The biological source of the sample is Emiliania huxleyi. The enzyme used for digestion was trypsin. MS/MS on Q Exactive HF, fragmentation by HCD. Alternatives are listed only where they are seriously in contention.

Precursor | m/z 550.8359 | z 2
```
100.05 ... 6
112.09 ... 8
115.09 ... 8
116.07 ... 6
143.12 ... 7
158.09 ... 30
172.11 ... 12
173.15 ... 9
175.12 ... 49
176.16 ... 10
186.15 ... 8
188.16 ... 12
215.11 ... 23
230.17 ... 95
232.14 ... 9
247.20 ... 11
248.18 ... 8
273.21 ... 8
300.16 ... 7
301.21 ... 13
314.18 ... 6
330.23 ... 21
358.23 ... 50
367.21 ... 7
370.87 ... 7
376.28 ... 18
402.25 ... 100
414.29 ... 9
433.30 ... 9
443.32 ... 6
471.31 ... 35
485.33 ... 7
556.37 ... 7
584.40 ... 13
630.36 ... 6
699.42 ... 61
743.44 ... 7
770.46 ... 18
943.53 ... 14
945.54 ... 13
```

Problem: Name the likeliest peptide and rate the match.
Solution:
* [+229.1629]-QLLDAVGR 0.99

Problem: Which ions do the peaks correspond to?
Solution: y4 (402.25) | tag ion (230.17) | b4 (699.42) | b1 (358.23) | y1 (175.12) | b2 (471.31) | y1-NH3 (158.09) | y2-NH3 (215.11) | a1 (330.23) | b5 (770.46) | b3 (584.40) | y2 (232.14) | imm. R-NH3 (112.09) | internal LDA (300.16) | y7 (743.44) | a2 (443.32) | y6 (630.36) | y3-NH3 (314.18)

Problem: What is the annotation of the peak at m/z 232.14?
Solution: The ion at m/z 232.14 is y2, corresponding to the last 2 residues (GR), charge 1+.

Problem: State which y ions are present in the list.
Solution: y1, y2, y4, y6 and y7.